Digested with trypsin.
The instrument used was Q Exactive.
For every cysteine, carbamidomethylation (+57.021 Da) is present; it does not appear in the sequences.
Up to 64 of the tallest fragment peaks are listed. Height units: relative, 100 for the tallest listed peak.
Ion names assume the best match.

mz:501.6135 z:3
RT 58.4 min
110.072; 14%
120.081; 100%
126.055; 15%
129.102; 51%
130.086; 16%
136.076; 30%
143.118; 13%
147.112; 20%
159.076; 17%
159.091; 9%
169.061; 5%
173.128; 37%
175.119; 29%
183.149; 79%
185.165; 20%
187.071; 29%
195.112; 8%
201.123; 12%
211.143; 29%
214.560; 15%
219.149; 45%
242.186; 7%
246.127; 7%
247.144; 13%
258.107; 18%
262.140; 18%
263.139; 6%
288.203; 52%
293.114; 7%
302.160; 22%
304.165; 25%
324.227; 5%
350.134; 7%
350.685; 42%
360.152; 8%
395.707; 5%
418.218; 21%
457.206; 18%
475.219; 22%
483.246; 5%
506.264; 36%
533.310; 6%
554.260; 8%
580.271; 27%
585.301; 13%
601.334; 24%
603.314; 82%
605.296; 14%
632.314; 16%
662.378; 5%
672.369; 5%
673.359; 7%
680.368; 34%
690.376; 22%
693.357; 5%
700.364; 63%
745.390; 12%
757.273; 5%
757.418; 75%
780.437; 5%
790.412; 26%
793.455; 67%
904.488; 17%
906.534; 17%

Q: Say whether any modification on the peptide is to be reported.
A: Modifications to report: none.

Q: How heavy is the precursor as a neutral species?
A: A neutral mass of 1501.819 Da follows from (m/z − 1.00728) × 3.

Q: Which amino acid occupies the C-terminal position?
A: Lysine, K.

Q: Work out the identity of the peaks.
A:
y1 147.112
y2 262.140
y4 506.264
y5 603.314
y5++ 302.160
y6 700.364
y6++ 350.685
b2 242.186
b6 690.376
y1-H2O 129.102
y1-NH3 130.086
y5-H2O 585.301
b3-NH3 324.227
b6-H2O 672.369
b6-NH3 673.359
int YEG 350.134
int PFD 360.152
int PPFD 457.206
int PPPFD 554.260
imm F 120.081
imm Y 136.076

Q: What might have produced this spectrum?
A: LKVYEGIPPPFDK - 99%
Probable second peptide in the scan: VFGVTPDLR/2 at m/z 502.28, with y1 175.119, b2 247.144, y2 288.203, b3 304.165, b6 601.334, y7 757.418, y8 904.488